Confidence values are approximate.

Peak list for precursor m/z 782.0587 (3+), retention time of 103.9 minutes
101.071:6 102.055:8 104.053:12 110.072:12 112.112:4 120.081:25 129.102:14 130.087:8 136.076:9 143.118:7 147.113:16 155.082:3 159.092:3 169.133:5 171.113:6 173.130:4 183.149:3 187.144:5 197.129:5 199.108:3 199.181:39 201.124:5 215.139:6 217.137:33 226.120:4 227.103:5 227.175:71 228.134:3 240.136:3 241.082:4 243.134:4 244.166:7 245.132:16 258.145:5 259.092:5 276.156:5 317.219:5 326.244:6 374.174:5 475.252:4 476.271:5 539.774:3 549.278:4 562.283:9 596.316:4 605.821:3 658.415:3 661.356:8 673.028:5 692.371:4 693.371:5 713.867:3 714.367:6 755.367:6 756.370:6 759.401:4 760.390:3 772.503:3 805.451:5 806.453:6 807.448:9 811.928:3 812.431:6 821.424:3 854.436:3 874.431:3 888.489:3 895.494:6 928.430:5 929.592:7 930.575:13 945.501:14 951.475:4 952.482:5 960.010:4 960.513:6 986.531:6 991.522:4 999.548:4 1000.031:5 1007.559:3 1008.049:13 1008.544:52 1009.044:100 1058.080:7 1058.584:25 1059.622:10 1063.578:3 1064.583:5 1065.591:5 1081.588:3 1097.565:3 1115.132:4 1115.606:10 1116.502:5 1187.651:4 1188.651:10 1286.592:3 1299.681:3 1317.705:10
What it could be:
- GHSLAGEEFMGLGLGNLVSGGVDK 90%
Elemental formula: C101H162N28O34S
Monoisotopic mass: 2343.1529 Da
Protein: Brefeldin A-inhibited guanine nucleotide-exchange protein 2 (Arfgef2, A2A5R2)
Residues: 1034-1057
Species: Mus musculus
Observed mass: 2343.154 Da
Order taken from the database: G1-L12, N16-L17, G20-D23
Fragment ions:
147.113	y1
475.252	y5
562.283	y6
661.356	y7
888.489	y9
945.501	y10
1058.584	y11
1115.606	y12
1286.592	b13
129.102	y1-H2O
130.087	y1-NH3
102.055	imm(E)
104.053	imm(M)
110.072	imm(H)
120.081	imm(F)

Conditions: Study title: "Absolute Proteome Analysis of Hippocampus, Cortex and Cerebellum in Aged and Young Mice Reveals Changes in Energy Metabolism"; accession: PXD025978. Sampled organism(s): Mus musculus. The sample: strain: C57BL/10J; extract: SDS lysate, MED FASP LysC and trypsin digest. Proteins were cut into peptides with trypsin. Run on Q Exactive HF, fragmented with HCD.